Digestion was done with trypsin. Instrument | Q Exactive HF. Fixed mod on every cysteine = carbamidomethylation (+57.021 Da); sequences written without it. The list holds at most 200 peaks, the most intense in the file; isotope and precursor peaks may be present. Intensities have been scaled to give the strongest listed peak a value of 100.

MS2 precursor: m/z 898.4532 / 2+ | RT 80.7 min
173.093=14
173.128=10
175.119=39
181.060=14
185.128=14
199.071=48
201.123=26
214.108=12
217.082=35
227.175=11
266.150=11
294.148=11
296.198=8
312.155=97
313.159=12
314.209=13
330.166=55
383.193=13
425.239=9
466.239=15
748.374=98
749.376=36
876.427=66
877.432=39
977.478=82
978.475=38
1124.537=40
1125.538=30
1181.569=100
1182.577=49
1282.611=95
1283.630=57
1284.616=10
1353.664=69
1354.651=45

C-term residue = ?
Arginine, symbol R.

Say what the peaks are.
y1 +R at 175.12 | y3 +YQ at 466.24 | y6 +PNA at 748.37 | y8 +GA at 876.43 | y10 +FT at 1124.54 | y11 +G at 1181.57 | y12 +T at 1282.61 | y13 +A at 1353.66 | b2 +ES at 217.08 | b3 +L at 330.17 | b10 at 977.48 | b2-H2O at 199.07 | b3-H2O at 312.16 | b4-H2O at 425.24 | internal-AT at 173.09 | internal-SL-CO at 173.13 | internal-LA at 185.13 | internal-SL at 201.12 | internal-LL at 227.18 | internal-SLL-H2O at 296.20 | internal-SLL at 314.21 | b3-H2O isotope at 313.16 | y6 isotope at 749.38 | y8 isotope at 877.43 | b10 isotope at 978.48 | y10 isotope at 1125.54 | y11 isotope at 1182.58

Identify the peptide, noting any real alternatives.
* ESLLATGFTGAPNAYQR	99%

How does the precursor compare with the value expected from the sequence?
Referenced to the computed m/z of 898.4523, the error is +1.0 ppm.